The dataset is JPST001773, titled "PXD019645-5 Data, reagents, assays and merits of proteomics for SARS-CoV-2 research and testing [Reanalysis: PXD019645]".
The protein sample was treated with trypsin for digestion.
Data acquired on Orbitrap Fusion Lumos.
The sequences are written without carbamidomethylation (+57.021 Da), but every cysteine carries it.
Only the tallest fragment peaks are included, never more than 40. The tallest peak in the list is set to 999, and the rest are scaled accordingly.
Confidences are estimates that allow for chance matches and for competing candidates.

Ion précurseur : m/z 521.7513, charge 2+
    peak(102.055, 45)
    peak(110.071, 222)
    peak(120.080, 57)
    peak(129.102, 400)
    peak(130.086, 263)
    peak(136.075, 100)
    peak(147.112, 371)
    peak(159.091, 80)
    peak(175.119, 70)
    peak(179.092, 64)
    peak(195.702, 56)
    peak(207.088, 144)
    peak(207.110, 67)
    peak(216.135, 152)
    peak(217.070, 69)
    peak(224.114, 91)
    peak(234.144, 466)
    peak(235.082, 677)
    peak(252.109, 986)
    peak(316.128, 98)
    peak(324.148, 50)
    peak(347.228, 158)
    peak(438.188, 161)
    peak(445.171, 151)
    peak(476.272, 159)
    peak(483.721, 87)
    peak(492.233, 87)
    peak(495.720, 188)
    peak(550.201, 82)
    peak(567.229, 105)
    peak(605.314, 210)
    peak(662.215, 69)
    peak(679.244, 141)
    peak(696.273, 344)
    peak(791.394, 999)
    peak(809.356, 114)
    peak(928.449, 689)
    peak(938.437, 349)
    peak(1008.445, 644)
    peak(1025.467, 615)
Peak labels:
147.11: y1 +K
234.14: y2 +S
347.23: y3 +L
476.27: y4 +E
605.31: y5 +E
791.39: y6 +W
928.45: y7 +H
252.11: b2 +NH
438.19: b3 +W
567.23: b4 +E
696.27: b5 +E
809.36: b6 +L
129.10: y1-H2O
130.09: y1-NH3
216.14: y2-H2O
235.08: b2-NH3
550.20: b4-NH3
679.24: b5-NH3
224.11: a2
316.13: int. WE
324.15: int. HW
445.17: int. WEE
102.06: immonium E
110.07: immonium H
159.09: immonium W
Leading candidate: NHWEELSK
Reliability: 99%
PTMs: none; Theoretical neutral mass: 1041.4880 Da; Precursor error: +0.1 ppm; Explained intensity: 73%; Bond coverage: 7 of 7; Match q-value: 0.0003; Order taken from the database: none